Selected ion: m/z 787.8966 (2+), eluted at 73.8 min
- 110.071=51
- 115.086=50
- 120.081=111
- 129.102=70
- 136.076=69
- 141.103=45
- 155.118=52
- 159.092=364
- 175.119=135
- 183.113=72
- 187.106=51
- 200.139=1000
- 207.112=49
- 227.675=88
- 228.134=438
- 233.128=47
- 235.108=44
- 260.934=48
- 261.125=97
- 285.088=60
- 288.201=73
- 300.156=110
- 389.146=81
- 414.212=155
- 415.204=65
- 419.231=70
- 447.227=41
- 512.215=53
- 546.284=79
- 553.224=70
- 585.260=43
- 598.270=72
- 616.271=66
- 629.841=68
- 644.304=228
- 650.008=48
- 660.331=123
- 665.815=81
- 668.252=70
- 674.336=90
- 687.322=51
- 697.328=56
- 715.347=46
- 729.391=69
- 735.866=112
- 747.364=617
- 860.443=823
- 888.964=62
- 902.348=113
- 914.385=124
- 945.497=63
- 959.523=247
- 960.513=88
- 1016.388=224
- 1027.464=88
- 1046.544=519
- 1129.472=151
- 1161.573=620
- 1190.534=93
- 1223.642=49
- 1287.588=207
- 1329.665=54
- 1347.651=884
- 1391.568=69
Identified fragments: 175.119 [y1], 288.201 [y2], 546.284 [y4], 660.331 [y5], 747.364 [y6], 860.443 [y7], 959.523 [y8], 1046.544 [y9], 1161.573 [y10], 1347.651 [y11], 674.336 [y11^2], 228.134 [b2], 414.212 [b3], 616.271 [b5], 715.347 [b6], 1287.588 [b11], 665.815 [y11-NH3^2], 512.215 [b4-NH3], 598.270 [b5-H2O], 697.328 [b6-H2O], 200.139 [a2], 187.106 [int(SV)], 389.146 [int(WDS)], 159.092 [imm. W]
ID: NIWDSVLSNEEIR
Confidence: 0.99
Competing matches: none
Molecular formula: C68H107N19O24 | Monoisotopic mass: 1573.7736 Da | Error: +3.2 ppm | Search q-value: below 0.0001 | From protein: Pentraxin-related protein PTX3 (PTX3, P26022) | Residues: 337-349 | Species: Homo sapiens | Termini: one end was not made by the enzyme | Order taken from the database: N1-I2

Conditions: Origin (species): Homo sapiens. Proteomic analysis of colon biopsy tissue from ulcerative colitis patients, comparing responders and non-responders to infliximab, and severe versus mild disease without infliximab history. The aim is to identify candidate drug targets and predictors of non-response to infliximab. Sample details: material: colon biopsy tissue; clinical group: severe ulcerative colitis; treatment: none (no infliximab history). Cleavage enzyme: trypsin. Data were collected with HCD fragmentation on Orbitrap Exploris 480.